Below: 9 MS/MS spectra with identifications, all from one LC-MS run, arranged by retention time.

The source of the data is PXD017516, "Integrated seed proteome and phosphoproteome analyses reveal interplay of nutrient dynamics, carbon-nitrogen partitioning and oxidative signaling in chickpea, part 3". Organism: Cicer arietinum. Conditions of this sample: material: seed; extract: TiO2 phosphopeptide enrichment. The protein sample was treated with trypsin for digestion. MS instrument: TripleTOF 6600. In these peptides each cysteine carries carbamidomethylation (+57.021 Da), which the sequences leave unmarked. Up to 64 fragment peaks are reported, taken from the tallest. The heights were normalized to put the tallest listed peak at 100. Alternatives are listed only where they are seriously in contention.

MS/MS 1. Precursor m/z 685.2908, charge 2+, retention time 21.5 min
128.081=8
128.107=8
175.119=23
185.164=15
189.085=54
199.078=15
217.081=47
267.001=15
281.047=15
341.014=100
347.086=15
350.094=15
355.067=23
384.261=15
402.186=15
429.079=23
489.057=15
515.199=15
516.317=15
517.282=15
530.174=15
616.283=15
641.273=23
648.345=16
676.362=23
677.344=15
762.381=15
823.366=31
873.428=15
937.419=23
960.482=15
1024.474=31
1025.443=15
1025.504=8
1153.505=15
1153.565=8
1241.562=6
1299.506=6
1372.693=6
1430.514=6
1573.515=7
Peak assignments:
mz,ion
175.119,y1 +R
516.317,y4 +DLL
823.366,y6 +M[+15.9949]C
937.419,y7 +N
1024.474,y8 +S
1153.505,y9 +E
217.081,b2 +SE
384.261,y3-NH3
873.428,y7-CH4SO
530.174,b5-NH3
189.085,a2
Interpretation: SEESNM[+15.9949]CDLLR
Confidence in the match: high
Could also be: none close
Mods: oxidation on M6; Matched intensity: 36%; Organism: Cicer arietinum

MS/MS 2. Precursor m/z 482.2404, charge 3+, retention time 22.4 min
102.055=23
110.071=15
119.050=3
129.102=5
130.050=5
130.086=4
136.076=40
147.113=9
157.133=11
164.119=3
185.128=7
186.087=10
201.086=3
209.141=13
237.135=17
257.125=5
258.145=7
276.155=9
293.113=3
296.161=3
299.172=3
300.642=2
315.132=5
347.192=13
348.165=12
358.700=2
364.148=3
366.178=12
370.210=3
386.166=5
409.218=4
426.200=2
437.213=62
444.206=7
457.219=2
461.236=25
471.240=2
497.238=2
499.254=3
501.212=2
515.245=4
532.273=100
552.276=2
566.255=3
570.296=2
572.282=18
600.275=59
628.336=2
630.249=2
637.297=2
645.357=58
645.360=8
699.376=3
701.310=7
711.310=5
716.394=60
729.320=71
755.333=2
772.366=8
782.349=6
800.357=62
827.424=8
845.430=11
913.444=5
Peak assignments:
mz,ion
147.113,y1 +K
276.155,y2 +E
347.192,y3 +A
461.236,y4 +N
532.273,y5 +A
645.357,y6 +L
716.394,y7 +A
358.700,y7++
845.430,y8 +E
237.135,b2 +HV
366.178,b3 +E
437.213,b4 +A
600.275,b5 +Y
300.642,b5++
729.320,b6 +E
800.357,b7 +A
913.444,b8 +L
129.102,y1-H2O
130.086,y1-NH3
258.145,y2-H2O
444.206,y4-NH3
515.245,y5-NH3
628.336,y6-NH3
827.424,y8-H2O
348.165,b3-H2O
711.310,b6-H2O
782.349,b7-H2O
209.141,a2
409.218,a4
572.282,a5
772.366,a7
157.133,int(AL-CO)
185.128,int(AL)
186.087,int(AN)
201.086,int(EA)
257.125,int(ANA)
293.113,int(YE)
299.172,int(LAN)
315.132,int(NAE)
364.148,int(EAY)
370.210,int(ALAN)
386.166,int(ANAE)
102.055,imm. E
110.071,imm. H
136.076,imm. Y
Interpretation: HVEAYEALANAEK
Confidence in the match: high
Could also be: none close
Mods: none; Matched intensity: 93%; Organism: Cicer arietinum

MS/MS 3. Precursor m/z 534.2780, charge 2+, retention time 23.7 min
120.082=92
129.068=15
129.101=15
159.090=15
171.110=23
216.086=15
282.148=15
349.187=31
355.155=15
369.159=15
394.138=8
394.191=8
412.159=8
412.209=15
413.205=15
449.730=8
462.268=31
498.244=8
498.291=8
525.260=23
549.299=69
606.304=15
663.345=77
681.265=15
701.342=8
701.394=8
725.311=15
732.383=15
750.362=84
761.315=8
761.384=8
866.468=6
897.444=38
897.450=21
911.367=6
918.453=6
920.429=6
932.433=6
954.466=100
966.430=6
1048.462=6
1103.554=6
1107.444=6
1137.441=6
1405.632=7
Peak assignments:
mz,ion
349.187,y3 +SSR
462.268,y4 +L
549.299,y5 +S
663.345,y6 +N
750.362,y7 +S
897.444,y8 +F
954.466,y9 +G
171.110,b2 +LG
120.082,imm. F
Interpretation: LGFSNSLSSR
Confidence in the match: high
Could also be: none close
Mods: none; Matched intensity: 58%; Organism: Cicer arietinum

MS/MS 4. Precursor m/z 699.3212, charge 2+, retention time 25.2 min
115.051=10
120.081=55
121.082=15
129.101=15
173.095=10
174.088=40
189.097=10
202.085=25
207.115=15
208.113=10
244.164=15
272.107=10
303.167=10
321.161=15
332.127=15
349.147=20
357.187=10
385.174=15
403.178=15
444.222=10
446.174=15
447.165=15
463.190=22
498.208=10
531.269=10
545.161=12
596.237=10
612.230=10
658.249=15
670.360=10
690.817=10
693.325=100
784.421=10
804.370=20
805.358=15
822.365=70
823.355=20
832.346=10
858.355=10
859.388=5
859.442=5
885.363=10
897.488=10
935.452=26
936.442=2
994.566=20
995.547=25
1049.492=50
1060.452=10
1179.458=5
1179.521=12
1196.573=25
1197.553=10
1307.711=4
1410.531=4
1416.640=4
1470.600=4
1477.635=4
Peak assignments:
mz,ion
693.325,y6
822.365,y7 +E
935.452,y8 +L
1049.492,y9 +N
1196.573,y10 +F
202.085,b2 +NS
349.147,b3 +F
463.190,b4 +N
129.101,y1-H2O
804.370,y7-H2O
403.178,y7-NH3++
1179.521,y10-NH3
332.127,b3-NH3
446.174,b4-NH3
174.088,a2
321.161,a3
690.817,precursor-NH3++
120.081,imm. F
121.082,imm. F isotope
Interpretation: NSFNLECGDTIK
Confidence in the match: fairly high
Could also be: none close
Mods: only the fixed ones; Matched intensity: 58%; Organism: Cicer arietinum

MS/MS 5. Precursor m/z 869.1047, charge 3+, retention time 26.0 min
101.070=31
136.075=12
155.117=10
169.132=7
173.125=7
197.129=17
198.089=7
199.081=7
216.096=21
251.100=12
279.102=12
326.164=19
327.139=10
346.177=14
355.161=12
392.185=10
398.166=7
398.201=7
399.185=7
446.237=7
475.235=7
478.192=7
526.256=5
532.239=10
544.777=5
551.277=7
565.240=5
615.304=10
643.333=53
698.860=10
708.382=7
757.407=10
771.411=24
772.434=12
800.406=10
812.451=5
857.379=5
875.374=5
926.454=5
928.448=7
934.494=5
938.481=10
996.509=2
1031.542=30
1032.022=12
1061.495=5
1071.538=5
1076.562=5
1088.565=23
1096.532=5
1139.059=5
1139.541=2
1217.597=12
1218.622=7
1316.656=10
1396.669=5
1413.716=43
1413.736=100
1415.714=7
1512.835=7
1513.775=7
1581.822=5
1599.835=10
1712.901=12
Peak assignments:
mz,ion
475.235,y3 +HYR
643.333,y5 +PA
771.411,y6 +K
934.494,y7 +Y
1031.542,y8 +P
1088.565,y9 +G
544.777,y9++
1217.597,y10 +E
1316.656,y11 +V
1413.736,y12 +P
1599.835,y14 +SV
800.406,y14++
1712.901,y15 +I
938.481,y16++ +Y
1139.059,y20++
615.304,b6
1071.538,y9-NH3
1396.669,y12-NH3
698.860,y12-NH3++
1581.822,y14-H2O
398.201,b4-H2O
399.185,b4-NH3
526.256,b5-H2O
875.374,b8-H2O
173.125,a2
169.132,int(VP-CO)
197.129,int(VP)
216.096,int(SQ)
446.237,int(GPYK)
478.192,int(QADY)
101.070,imm. Q
136.075,imm. Y
Interpretation: LSQSQADYISVPVEGPYKPAHYR
Confidence in the match: high
Could also be: none close
Mods: none; Matched intensity: 62%; Organism: Cicer arietinum

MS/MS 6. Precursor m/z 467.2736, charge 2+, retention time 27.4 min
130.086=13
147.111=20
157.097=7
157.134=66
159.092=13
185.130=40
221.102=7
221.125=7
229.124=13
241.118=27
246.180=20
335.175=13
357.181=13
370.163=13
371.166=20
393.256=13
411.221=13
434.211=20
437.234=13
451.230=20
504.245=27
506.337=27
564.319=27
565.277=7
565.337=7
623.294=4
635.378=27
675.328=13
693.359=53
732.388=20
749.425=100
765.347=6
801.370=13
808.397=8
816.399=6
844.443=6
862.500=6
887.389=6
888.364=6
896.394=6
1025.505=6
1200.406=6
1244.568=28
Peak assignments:
mz,ion
147.111,y1 +K
246.180,y2 +V
393.256,y3 +F
506.337,y4 +L
635.378,y5 +E
749.425,y6 +N
862.500,y7 +I
185.130,b2 +AI
130.086,y1-NH3
732.388,y6-NH3
157.134,a2
357.181,int(INE)
504.245,int(NELF)
Interpretation: AINELFVK
Confidence in the match: high
Could also be: none close
Mods: none; Matched intensity: 50%; Organism: Cicer arietinum

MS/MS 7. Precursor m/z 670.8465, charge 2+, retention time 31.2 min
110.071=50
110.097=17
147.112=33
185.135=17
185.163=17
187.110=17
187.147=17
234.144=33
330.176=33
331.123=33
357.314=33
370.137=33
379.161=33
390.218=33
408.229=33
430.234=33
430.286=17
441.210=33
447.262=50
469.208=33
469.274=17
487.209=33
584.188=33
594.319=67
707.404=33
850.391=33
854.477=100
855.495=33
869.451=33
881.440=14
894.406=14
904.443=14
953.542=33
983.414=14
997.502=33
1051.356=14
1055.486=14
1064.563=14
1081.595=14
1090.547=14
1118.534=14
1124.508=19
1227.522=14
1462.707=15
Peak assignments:
mz,ion
147.112,y1 +K
234.144,y2 +S
447.262,y4 +VN
594.319,y5 +F
707.404,y6 +L
854.477,y7 +F
953.542,y8 +V
1081.595,y9 +Q
487.209,b5
330.176,y3-H2O
430.234,y4-NH3
1064.563,y9-NH3
370.137,b4-H2O
469.208,b5-H2O
331.123,int(DSQ)
408.229,int(FLF)
Interpretation: GDSQVFLFVNSK
Confidence in the match: high
Could also be: none close
Mods: none; Matched intensity: 49%

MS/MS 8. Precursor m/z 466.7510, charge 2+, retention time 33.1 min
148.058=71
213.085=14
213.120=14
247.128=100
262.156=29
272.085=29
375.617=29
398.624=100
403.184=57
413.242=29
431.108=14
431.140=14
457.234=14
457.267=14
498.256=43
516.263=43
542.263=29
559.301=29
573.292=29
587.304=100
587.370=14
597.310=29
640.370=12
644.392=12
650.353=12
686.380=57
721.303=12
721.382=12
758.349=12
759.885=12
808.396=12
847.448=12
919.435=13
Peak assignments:
mz,ion
148.058,y1 +E
247.128,y2 +V
403.184,b4
516.263,b5 +L
587.304,b6 +A
686.380,b7 +V
272.085,b3-H2O
498.256,b5-H2O
413.242,int(DLLA)
Interpretation: SSDLLAVVE
Confidence in the match: high
Could also be: none close
Mods: none; Matched intensity: 52%; Organism: Cicer arietinum

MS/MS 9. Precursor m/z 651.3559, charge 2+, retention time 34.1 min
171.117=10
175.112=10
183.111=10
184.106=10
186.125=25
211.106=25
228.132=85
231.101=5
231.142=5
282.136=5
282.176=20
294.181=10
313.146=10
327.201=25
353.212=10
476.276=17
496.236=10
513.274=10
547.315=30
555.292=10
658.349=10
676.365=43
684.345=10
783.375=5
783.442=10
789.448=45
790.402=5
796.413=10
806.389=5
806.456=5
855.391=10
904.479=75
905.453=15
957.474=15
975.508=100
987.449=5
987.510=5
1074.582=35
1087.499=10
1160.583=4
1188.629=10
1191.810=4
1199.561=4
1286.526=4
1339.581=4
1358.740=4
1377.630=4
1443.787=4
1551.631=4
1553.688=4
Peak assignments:
mz,ion
476.276,y4
547.315,y5 +A
676.365,y6 +E
789.448,y7 +I
904.479,y8 +D
975.508,y9 +A
1074.582,y10 +V
1188.629,y11 +N
228.132,b2 +LN
327.201,b3 +V
513.274,b5 +AD
658.349,y6-H2O
211.106,b2-NH3
496.236,b5-NH3
Interpretation: LNVADIEATLSR
Confidence in the match: high
Could also be: none close
Mods: none; Matched intensity: 64%; Organism: Cicer arietinum